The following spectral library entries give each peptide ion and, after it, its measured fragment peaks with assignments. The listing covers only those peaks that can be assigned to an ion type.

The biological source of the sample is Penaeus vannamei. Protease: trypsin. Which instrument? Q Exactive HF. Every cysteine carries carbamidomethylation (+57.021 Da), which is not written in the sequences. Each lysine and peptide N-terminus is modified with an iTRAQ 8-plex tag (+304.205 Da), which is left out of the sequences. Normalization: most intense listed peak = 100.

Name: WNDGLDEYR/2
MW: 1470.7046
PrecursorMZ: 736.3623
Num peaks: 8
136.08 42 Y immonium
175.12 100 y1
338.18 67 y2
467.22 48 y3
491.29 20 b1
720.35 26 b3
752.35 67 y6
981.43 27 y8
Confidence in the match: 99%